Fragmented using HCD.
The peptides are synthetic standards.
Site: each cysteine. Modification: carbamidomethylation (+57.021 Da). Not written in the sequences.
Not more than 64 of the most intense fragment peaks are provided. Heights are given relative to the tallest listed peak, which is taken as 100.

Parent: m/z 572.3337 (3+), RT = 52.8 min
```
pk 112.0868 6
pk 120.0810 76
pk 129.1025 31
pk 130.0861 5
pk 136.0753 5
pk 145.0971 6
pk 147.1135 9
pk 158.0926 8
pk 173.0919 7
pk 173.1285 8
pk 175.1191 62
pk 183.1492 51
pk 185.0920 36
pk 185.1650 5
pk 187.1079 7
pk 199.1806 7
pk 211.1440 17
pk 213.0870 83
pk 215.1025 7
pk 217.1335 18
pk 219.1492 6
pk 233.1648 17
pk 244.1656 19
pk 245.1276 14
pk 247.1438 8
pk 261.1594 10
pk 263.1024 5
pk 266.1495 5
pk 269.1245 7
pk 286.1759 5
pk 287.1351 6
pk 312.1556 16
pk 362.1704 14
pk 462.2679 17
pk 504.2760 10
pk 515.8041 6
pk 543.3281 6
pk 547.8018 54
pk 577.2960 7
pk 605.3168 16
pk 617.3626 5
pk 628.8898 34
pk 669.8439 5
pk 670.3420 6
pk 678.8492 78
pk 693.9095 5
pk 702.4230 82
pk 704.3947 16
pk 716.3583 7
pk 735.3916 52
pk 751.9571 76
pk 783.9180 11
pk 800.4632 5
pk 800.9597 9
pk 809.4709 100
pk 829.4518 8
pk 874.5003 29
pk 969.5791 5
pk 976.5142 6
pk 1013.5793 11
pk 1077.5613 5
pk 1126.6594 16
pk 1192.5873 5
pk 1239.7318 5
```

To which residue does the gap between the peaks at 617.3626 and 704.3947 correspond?
Gap: 87.0321 | Match: serine (S) | Residue mass: 87.0320

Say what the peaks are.
y1 +R 175.1191
y4 +SIE 504.2760
y5 +L 617.3626
y6 +S 704.3947
y8 +GL 874.5003
y9^2+ +R 515.8041
y11^2+ +IL 628.8898
y12^2+ +F 702.4230
y13^2+ +V 751.9571
y14^2+ +D 809.4709
b2 +PD 213.0870
b3 +V 312.1556
y1-NH3 158.0926
y2-NH3 287.1351
y9-NH3 1013.5793
y10-NH3 1126.6594
y12-NH3^2+ 693.9095
y14-NH3^2+ 800.9597
a2 185.0920
int. DV-CO 187.1079
int. DV 215.1025
int. VF-CO 219.1492
int. FI-CO 233.1648
int. VF 247.1438
int. FI 261.1594
int. DVF 362.1704
immonium R-NH3 112.0868
immonium F 120.0810

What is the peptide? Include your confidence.
PDVFILRGLSLSIER
Certainty: 99%